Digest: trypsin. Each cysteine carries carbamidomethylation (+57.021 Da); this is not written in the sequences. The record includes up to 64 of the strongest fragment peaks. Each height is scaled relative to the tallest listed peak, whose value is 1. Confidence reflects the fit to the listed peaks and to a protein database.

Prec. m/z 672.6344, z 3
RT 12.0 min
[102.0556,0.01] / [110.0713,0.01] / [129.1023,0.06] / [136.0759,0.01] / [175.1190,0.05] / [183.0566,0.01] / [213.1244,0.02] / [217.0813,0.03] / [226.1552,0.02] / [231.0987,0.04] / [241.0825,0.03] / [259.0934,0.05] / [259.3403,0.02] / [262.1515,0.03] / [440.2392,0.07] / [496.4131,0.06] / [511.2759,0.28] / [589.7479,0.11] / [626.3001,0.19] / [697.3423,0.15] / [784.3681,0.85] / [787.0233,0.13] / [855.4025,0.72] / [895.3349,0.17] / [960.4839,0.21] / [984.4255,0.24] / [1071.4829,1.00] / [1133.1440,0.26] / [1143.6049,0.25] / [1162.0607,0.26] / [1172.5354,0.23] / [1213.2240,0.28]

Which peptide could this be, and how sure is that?
  EELTDGQATSEASADAGHAR 99%

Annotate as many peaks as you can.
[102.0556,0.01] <a1> / [110.0713,0.01] <Imm-H> / [129.1023,0.06] <none> / [136.0759,0.01] <none> / [175.1190,0.05] <y1> / [183.0566,0.01] <none> / [213.1244,0.02] <none> / [217.0813,0.03] <internal TD> / [226.1552,0.02] <none> / [231.0987,0.04] <a2> / [241.0825,0.03] <b2-H2O> / [259.0934,0.05] <b2> / [259.3403,0.02] <none> / [262.1515,0.03] <none> / [440.2392,0.07] <y4> / [496.4131,0.06] <none> / [511.2759,0.28] <y5> / [589.7479,0.11] <none> / [626.3001,0.19] <y6> / [697.3423,0.15] <y7> / [784.3681,0.85] <y8> / [787.0233,0.13] <none> / [855.4025,0.72] <y9> / [895.3349,0.17] <none> / [960.4839,0.21] <none> / [984.4255,0.24] <none> / [1071.4829,1.00] <y11> / [1133.1440,0.26] <none> / [1143.6049,0.25] <none> / [1162.0607,0.26] <none> / [1172.5354,0.23] <y12> / [1213.2240,0.28] <none>

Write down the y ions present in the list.
y1, y4, y5, y6, y7, y8, y9, y11 and y12.

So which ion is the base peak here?
Peak m/z 1071.4829 -> y11: the last 11 residues (SEASADAGHAR), charge 1+.

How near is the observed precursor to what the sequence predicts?
Theoretical m/z = 672.6349, thus error = -0.7 ppm.